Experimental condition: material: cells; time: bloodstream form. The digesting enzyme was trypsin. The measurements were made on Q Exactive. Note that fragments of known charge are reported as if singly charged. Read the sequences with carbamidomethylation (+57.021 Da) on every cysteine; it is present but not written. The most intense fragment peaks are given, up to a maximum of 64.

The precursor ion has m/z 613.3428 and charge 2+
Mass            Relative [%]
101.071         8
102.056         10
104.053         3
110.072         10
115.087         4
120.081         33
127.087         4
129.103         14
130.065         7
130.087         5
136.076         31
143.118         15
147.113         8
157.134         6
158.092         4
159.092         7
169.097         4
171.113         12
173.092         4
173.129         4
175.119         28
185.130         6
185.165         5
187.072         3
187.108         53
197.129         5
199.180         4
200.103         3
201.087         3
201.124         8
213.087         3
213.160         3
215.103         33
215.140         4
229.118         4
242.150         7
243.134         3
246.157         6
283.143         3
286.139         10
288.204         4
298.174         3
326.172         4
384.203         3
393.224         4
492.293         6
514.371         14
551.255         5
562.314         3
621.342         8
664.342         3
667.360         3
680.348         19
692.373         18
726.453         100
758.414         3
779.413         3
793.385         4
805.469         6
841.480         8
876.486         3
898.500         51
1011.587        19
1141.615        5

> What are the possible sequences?
DVIGDPDLLLR
Certainty: 99%

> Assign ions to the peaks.
143.118 = internal IG-28, 158.092 = y(1)-17, 171.113 = internal IG, 175.119 = y(1), 185.165 = internal VI-28, 187.108 = a(2), 201.124 = internal DL-28, 213.087 = internal DP, 213.160 = internal VI, 215.103 = b(2), 229.118 = internal DL, 286.139 = internal IGD, 288.204 = y(2), 326.172 = internal PDL, 514.371 = y(4), 726.453 = y(6), 841.480 = y(7), 898.500 = y(8), 1011.587 = y(9)

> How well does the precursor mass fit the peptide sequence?
From the calculated m/z, 613.3430, an error of -0.3 ppm follows.

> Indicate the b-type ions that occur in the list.
b2.